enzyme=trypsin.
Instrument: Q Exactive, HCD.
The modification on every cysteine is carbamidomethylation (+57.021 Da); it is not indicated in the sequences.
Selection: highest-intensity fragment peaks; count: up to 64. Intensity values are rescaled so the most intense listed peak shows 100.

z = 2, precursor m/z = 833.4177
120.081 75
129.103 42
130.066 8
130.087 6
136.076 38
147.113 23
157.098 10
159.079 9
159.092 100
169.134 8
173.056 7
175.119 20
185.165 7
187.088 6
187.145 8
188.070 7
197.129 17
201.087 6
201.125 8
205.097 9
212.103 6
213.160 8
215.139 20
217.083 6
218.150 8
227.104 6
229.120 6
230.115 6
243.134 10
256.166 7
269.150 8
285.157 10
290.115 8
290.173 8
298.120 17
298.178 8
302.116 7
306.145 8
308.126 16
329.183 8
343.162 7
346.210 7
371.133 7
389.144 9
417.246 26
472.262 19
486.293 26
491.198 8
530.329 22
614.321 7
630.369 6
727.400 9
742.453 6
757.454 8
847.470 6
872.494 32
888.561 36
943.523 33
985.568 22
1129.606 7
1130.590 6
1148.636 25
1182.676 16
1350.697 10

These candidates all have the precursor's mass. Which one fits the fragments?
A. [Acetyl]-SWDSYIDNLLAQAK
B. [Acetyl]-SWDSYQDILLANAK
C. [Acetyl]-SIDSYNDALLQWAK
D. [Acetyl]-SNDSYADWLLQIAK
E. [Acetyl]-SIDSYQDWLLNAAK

It is A, [Acetyl]-SWDSYIDNLLAQAK. Matched b and y ion counts: 10 for A, 5 for B, 3 for C, 2 for D and 3 for E.

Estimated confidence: very high, 99%
Identified fragments:
mz,ion
147.113,y1
218.150,y2
346.210,y3
417.246,y4
530.329,y5
757.454,y7
872.494,y8
985.568,y9
1148.636,y10
1350.697,y12
129.103,y1-H2O
130.087,y1-NH3
201.125,y2-NH3
329.183,y3-NH3
298.120,b2-H2O
343.162,internal IDN
371.133,internal WDS-H2O
389.144,internal WDS
136.076,imm Y
159.092,imm W